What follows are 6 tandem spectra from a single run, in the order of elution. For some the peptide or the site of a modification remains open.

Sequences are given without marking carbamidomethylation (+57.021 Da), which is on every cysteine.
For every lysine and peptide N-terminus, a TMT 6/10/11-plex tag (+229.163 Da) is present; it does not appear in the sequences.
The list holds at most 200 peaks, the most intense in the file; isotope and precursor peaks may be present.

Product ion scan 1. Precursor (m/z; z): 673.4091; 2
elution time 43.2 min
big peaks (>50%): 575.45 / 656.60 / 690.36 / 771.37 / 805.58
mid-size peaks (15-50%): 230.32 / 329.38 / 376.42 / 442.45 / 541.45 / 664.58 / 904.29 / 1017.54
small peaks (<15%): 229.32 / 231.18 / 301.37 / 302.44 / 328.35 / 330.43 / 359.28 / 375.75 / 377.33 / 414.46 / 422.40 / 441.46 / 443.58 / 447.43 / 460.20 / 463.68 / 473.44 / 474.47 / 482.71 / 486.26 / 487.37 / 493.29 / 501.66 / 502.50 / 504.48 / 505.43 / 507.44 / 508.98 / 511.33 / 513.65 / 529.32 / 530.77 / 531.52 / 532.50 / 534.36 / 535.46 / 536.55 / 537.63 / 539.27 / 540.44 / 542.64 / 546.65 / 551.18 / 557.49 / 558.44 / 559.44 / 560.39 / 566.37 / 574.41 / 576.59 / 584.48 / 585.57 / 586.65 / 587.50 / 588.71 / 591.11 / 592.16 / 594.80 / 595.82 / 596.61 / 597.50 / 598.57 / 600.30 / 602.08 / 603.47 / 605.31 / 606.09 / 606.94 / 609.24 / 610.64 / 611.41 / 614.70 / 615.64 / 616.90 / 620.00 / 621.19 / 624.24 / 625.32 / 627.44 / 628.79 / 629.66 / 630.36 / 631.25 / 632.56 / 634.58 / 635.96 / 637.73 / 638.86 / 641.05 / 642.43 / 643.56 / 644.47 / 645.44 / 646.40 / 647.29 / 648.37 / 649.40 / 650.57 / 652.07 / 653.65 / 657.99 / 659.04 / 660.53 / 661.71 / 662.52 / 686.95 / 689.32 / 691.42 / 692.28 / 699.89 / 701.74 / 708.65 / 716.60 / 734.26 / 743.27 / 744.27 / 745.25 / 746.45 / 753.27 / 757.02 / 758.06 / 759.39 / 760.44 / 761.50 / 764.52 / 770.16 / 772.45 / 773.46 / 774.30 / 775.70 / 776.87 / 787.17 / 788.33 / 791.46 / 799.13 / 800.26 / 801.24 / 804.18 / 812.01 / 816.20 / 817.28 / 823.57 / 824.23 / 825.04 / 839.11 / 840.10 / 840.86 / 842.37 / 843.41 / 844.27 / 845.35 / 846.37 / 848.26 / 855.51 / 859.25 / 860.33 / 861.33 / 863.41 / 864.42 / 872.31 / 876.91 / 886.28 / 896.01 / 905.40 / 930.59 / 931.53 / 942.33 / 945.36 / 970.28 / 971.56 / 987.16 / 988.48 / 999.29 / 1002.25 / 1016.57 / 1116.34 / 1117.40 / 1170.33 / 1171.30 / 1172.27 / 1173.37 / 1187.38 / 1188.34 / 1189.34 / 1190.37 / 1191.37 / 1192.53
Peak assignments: 376.42 -> y1+ +K, 504.48 -> y2+ +Q, 575.45 -> y3+ +A, 690.36 -> y4+ +D, 805.58 -> y5+ +N(deam), 904.29 -> y6+ +V, 1017.54 -> y7+ +L, 329.38 -> b1+ +V, 442.45 -> b2+ +L, 541.45 -> b3+ +V, 656.60 -> b4+ +N(deam), 771.37 -> b5+ +D, 487.37 -> y2-NH3+, 558.44 -> y3-NH3+, 301.37 -> a1+, 414.46 -> a2+, 664.58 -> parent-H2O++, 377.33 -> y1+ iso1, 443.58 -> b2+ iso1, 505.43 -> y2+ iso1, 542.64 -> b3+ iso1, 576.59 -> y3+ iso1, 691.42 -> y4+ iso1, 772.45 -> b5+ iso1, 905.40 -> y6+ iso1
Match: VLVN(deam)DAQK
Estimated confidence: 0.99
Alternative assignments: none found
Theoretical neutral mass: 1344.8019 Da | Protein match: Transcription intermediary factor 1-beta (TRIM28, Q13263) | Protein's organism: Homo sapiens

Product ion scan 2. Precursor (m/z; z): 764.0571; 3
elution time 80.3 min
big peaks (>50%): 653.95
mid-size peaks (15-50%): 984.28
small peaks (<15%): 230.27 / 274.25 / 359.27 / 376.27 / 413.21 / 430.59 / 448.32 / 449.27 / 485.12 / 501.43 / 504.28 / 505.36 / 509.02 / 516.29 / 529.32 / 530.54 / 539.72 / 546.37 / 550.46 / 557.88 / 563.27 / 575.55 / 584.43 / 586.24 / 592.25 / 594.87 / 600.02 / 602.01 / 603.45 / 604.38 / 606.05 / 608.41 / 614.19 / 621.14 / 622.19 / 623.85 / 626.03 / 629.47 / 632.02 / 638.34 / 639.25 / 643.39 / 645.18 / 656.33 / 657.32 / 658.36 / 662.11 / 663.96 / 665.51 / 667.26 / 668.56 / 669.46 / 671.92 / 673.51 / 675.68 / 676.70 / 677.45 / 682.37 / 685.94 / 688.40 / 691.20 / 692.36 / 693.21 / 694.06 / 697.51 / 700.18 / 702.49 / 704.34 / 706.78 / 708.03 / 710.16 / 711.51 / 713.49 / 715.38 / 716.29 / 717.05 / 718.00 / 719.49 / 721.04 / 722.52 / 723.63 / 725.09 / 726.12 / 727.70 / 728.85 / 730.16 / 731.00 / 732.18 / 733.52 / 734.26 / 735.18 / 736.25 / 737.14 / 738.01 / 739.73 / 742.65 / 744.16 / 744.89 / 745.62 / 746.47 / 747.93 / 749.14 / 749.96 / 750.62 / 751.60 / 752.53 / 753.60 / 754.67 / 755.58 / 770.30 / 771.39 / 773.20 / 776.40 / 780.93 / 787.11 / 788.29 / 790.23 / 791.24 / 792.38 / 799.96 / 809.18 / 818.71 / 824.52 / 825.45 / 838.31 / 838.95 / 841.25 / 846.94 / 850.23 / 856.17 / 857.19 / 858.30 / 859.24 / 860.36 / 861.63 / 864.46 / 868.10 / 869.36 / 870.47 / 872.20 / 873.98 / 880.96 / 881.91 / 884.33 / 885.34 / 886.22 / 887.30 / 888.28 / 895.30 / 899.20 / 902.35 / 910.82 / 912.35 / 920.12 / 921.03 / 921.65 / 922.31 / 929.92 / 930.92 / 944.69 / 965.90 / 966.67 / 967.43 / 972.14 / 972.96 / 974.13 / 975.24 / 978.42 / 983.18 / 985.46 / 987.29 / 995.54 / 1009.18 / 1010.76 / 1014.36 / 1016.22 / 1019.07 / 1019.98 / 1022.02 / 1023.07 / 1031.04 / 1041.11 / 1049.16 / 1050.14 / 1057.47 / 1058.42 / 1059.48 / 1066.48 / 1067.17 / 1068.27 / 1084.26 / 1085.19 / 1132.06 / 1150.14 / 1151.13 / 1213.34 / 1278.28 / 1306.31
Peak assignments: 448.32 -> y3+ +LCR, 791.24 -> y6+ +VED, 653.95 -> y10++, 711.51 -> y11++ +N(deam), 529.32 -> b3+ +EAV, 657.32 -> b4+ +Q, 770.30 -> b5+ +L, 869.36 -> b6+ +V, 984.28 -> b7+ +N(deam), 864.46 -> b13++, 449.27 -> y3+ iso1, 658.36 -> b4+ iso1, 771.39 -> b5+ iso1, 792.38 -> y6+ iso1, 870.47 -> b6+ iso1, 985.46 -> b7+ iso1
Match: EAVQLVN(deam)TREEVEDLCR
Estimated confidence: 0.98
Alternative assignments: none found
Theoretical neutral mass: 2289.1474 Da | Protein match: Delta-1-pyrroline-5-carboxylate synthase (ALDH18A1, P54886) | Protein's organism: Homo sapiens

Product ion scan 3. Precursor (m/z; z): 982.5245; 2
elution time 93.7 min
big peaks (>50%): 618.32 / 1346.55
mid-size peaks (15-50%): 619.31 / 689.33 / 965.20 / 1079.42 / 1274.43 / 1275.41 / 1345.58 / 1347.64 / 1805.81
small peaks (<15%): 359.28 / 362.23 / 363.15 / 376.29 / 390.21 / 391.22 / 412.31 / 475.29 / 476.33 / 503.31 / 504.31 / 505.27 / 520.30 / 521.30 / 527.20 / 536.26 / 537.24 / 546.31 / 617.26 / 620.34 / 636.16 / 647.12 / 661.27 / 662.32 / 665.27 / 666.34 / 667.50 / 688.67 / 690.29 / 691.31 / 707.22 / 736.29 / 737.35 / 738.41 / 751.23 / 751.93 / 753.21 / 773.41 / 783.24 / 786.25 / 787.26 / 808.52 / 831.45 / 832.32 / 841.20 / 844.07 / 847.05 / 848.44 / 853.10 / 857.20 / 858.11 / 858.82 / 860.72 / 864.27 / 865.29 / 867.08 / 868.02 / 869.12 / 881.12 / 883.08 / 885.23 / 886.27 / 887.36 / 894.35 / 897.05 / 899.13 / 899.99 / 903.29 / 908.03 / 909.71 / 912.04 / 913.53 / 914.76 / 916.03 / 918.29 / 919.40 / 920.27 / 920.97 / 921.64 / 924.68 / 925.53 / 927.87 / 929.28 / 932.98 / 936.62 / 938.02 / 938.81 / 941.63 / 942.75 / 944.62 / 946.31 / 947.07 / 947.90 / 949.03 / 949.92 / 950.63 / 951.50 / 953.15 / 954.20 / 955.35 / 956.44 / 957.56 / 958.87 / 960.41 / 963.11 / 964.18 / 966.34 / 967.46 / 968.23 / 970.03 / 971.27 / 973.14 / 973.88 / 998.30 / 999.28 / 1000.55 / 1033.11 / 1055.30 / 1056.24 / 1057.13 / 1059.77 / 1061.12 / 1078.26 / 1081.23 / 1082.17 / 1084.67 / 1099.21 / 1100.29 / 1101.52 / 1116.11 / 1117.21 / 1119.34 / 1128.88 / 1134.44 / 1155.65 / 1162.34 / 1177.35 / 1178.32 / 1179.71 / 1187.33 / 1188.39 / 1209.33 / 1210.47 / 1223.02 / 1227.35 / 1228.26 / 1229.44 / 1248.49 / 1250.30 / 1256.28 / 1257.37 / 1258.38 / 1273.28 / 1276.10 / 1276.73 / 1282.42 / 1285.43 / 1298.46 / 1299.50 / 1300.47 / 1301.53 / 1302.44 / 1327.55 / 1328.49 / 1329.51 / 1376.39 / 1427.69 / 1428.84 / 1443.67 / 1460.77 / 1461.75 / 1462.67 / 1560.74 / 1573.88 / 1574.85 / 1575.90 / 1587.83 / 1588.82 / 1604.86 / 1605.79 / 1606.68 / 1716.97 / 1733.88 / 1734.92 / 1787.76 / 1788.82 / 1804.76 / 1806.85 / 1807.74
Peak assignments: 376.29 -> y1+ +K, 536.26 -> y2+ +C, 665.27 -> y3+ +E, 736.29 -> y4+ +A, 864.27 -> y5+ +Q, 965.20 -> y6+ +T, 1078.26 -> y7+ +L, 1274.43 -> y9+ +PV, 1345.58 -> y10+ +A, 1460.77 -> y11+ +D, 390.21 -> b1+ +C, 503.31 -> b2+ +L, 618.32 -> b3+ +D, 689.33 -> b4+ +A, 786.25 -> b5+ +P, 885.23 -> b6+ +V, 998.30 -> b7+ +L, 1298.46 -> b10+ +TQA, 1427.69 -> b11+ +E, 1327.55 -> y10-H2O+, 1328.49 -> y10-NH3+, 1210.47 -> b9-NH3+, 475.29 -> a2+, 661.27 -> a4+, 391.22 -> b1+ iso1, 504.31 -> b2+ iso1, 537.24 -> y2+ iso1, 619.31 -> b3+ iso1, 666.34 -> y3+ iso1, 690.29 -> b4+ iso1, 737.35 -> y4+ iso1, 865.29 -> y5+ iso1, 1329.51 -> y10-NH3+ iso1
Match: CLDAPVLTQAECK selected as M+1
Estimated confidence: 0.85
Alternative assignments: CLDAPVLTQ(deam)AECK (0.15)
Theoretical neutral mass: 1962.0320 Da | Protein match: Trypsin-3 (PRSS3, P35030) | Protein's organism: Homo sapiens

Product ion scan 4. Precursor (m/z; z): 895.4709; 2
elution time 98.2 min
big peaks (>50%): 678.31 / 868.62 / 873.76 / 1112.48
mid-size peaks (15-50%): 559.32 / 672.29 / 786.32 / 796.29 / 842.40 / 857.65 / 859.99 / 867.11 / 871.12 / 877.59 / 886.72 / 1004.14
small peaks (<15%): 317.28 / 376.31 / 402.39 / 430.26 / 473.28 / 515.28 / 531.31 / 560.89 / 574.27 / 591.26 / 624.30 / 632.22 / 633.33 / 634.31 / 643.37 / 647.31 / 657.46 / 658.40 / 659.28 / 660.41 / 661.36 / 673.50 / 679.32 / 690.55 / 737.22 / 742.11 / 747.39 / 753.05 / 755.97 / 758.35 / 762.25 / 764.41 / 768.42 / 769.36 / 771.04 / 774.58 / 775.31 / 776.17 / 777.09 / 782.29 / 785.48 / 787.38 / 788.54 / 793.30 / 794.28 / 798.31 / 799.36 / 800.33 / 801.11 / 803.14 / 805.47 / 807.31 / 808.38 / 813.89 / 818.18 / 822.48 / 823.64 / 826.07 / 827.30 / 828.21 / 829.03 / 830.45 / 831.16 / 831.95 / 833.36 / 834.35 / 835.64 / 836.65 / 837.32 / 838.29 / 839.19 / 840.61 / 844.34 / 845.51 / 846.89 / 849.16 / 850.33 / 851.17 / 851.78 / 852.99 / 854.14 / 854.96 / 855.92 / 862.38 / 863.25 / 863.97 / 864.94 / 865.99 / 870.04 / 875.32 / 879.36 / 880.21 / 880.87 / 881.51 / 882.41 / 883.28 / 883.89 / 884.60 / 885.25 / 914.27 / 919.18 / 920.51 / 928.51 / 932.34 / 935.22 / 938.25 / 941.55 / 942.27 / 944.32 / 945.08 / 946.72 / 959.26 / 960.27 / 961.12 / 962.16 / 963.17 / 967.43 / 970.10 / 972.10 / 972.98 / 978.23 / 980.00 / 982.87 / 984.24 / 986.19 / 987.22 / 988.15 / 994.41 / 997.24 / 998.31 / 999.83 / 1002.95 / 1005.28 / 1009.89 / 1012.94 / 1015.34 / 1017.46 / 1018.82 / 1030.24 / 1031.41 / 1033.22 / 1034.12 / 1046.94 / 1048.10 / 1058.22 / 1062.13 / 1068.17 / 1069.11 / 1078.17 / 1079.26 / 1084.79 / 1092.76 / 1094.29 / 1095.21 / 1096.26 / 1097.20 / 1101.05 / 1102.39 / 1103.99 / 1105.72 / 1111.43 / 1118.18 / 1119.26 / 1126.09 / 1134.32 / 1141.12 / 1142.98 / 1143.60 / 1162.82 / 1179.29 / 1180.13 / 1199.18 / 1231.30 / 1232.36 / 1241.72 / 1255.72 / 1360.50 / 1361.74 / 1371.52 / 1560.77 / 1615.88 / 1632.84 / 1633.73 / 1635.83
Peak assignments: 591.26 -> y5+, 678.31 -> y6+ +S, 793.30 -> y7+ +N(deam), 1004.14 -> y9+ +PN, 1118.18 -> y10+ +N, 1231.30 -> y11+ +L, 1360.50 -> y12+ +E, 430.26 -> b2+ +SL, 559.32 -> b3+ +E, 672.29 -> b4+ +L, 786.32 -> b5+ +N, 997.24 -> b7+ +PN, 1112.48 -> b8+ +N(deam), 1371.52 -> b11+ +STA, 768.42 -> b5-H2O+, 769.36 -> b5-NH3+, 531.31 -> a3+, 758.35 -> a5+, 886.72 -> parent-H2O++, 679.32 -> y6+ iso1, 787.38 -> b5+ iso1, 794.28 -> y7+ iso1, 998.31 -> b7+ iso1, 1005.28 -> y9+ iso1, 1119.26 -> y10+ iso1, 1232.36 -> y11+ iso1
Match: SLELNPNN(deam)STAMLR
Estimated confidence: 0.98
Alternative assignments: none found
Theoretical neutral mass: 1788.9243 Da | Protein match: Protein SGT1 homolog (SUGT1, Q9Y2Z0) | Protein's organism: Homo sapiens

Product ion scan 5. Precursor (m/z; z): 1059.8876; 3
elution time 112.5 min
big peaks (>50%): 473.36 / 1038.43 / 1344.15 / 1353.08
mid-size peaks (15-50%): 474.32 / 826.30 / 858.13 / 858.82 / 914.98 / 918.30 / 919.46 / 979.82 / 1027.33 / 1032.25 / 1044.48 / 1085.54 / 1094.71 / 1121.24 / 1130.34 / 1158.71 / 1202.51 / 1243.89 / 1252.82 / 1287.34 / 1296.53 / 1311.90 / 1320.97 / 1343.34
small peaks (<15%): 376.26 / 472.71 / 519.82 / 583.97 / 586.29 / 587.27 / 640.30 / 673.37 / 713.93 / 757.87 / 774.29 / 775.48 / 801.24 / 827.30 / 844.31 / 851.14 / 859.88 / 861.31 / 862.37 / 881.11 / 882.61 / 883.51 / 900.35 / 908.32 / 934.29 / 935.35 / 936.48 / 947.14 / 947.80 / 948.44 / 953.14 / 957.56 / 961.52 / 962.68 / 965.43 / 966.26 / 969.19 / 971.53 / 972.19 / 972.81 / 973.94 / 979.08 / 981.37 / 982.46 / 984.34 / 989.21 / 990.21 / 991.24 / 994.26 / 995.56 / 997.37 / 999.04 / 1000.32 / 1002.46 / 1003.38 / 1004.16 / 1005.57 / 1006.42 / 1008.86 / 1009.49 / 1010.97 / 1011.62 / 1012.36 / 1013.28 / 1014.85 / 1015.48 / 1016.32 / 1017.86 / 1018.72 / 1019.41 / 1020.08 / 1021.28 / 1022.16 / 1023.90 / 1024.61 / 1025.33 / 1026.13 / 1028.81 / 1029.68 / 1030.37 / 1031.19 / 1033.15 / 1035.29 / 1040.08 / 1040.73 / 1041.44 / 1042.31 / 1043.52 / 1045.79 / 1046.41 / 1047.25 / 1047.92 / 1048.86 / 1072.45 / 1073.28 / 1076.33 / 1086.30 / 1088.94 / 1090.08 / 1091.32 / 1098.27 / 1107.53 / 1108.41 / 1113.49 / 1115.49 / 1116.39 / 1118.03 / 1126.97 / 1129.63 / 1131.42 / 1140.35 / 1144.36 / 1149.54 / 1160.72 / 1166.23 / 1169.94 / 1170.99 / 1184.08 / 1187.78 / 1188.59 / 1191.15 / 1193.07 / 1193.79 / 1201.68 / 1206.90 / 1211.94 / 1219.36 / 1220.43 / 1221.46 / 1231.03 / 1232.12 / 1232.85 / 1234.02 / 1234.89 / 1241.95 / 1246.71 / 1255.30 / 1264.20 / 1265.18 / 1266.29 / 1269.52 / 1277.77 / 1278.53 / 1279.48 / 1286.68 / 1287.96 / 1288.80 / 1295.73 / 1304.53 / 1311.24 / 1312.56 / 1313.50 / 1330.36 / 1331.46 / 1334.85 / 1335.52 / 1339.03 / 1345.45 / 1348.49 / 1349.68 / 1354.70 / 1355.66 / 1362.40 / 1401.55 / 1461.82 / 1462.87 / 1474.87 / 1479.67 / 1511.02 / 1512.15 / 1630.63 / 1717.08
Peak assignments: 376.26 -> y1+ +K, 473.36 -> y2+ +P, 673.37 -> y4+ +SI, 774.29 -> y5+ +T, 861.31 -> y6+ +S, 918.30 -> y7+ +G, 1461.82 -> y12+, 858.82 -> b11++, 914.98 -> b12++ +L, 979.82 -> b13++ +E, 1044.48 -> b14++ +E, 1094.71 -> b15++ +T, 1130.34 -> b16++ +A, 1158.71 -> b17++ +G, 1252.82 -> b19++ +ST, 1296.53 -> b20++ +S, 1353.08 -> b21++ +I, 1085.54 -> b15-H2O++, 1121.24 -> b16-H2O++, 1193.07 -> b18-H2O++, 1287.34 -> b20-H2O++, 1202.51 -> b18++ or y10-NH3+, 1344.15 -> b21-H2O++ or b21-NH3++, 474.32 -> y2+ iso1, 775.48 -> y5+ iso1, 862.37 -> y6+ iso1, 919.46 -> y7+ iso1, 1462.87 -> y12+ iso1
Match: SFSKEELM(ox)SSDLEETAGSTSIPK selected as M+1
Estimated confidence: 0.99
Alternative assignments: none found
Theoretical neutral mass: 3175.6415 Da | Protein match: Nucleolar protein 56 (NOP56, O00567) | Protein's organism: Homo sapiens

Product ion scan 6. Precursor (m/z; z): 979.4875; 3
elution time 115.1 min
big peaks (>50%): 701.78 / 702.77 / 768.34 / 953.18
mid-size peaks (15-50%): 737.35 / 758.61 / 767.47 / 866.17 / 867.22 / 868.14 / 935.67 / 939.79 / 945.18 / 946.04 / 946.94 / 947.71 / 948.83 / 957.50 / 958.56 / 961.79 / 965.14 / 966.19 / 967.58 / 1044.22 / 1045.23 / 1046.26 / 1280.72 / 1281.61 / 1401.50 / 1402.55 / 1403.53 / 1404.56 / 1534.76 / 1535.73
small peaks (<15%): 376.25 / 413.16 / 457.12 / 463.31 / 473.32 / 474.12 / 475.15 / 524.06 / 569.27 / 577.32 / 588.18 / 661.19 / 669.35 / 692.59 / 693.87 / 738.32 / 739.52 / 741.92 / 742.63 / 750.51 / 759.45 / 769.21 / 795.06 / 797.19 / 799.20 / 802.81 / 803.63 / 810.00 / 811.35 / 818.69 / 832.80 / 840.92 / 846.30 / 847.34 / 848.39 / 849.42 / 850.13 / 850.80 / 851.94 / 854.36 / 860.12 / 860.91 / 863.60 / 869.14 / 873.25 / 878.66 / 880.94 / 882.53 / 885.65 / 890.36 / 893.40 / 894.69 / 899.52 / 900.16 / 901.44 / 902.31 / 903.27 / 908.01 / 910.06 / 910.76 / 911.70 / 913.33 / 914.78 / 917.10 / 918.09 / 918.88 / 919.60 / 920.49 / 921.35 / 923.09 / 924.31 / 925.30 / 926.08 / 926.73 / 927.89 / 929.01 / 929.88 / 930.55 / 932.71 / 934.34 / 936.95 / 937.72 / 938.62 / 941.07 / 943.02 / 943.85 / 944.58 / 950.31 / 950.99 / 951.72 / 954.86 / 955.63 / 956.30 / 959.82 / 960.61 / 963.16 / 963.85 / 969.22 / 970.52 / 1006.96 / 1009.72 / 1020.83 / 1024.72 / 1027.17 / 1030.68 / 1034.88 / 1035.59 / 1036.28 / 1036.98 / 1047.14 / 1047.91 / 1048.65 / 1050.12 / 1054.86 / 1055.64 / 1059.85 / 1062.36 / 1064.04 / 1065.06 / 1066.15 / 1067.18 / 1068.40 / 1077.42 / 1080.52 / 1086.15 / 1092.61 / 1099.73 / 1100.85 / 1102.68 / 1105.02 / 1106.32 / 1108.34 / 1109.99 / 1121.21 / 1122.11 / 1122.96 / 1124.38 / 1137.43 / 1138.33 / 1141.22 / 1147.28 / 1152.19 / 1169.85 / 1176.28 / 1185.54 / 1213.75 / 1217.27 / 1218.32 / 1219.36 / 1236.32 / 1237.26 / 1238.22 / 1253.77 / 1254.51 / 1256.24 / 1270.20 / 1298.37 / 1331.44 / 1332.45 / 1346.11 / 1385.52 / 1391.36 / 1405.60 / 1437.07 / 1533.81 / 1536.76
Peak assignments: 376.25 -> y1+ +K, 737.35 -> y4+ +CNS, 866.17 -> y5+ +E, 965.14 -> y6+ +V, 1121.21 -> y8+ +GV, 767.47 -> y12++, 802.81 -> y13++ +A, 860.12 -> y14++ +N, 946.04 -> y16++ +GD, 1045.23 -> y18++ +VV, 846.30 -> b5+, 945.18 -> b6+ +V, 1401.50 -> b11+, 701.78 -> b11++, 935.67 -> b16++, 738.32 -> y4+ iso1, 847.34 -> b5+ iso1, 867.22 -> y5+ iso1, 966.19 -> y6+ iso1, 1122.11 -> y8+ iso1
Match: CPVM(ox)LVVGDNAPAEDGVVECNSK selected as M+2
Estimated confidence: 0.75
Alternative assignments: CPVM(ox)LVVGDN(deam)APAEDGVVECNSK selected as M+1 (0.10); CP(ox)VMLVVGDNAPAEDGVVECNSK selected as M+2 (0.10)
Protein match: Protein NDRG4 (NDRG4, Q9ULP0) | Protein's organism: Homo sapiens

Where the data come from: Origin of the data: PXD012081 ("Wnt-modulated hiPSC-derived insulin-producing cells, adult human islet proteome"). Organism of origin: Homo sapiens. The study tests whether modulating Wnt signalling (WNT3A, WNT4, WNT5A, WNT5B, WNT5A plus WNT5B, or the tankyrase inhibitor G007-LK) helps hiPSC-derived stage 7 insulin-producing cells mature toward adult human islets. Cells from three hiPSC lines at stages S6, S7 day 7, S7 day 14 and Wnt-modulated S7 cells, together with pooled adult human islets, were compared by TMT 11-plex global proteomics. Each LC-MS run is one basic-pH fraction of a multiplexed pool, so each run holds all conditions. Recorded for this sample: run type: fraction series; material: hiPSC-derived pancreatic endocrine cells and adult pancreatic islets (mixed in TMT pool); extract: basic pH reversed-phase peptide fraction. Proteolysis: trypsin. Instrument = Orbitrap Fusion; fragmentation = CID. Low-resolution MS/MS; allow 0.5 m/z on fragment masses.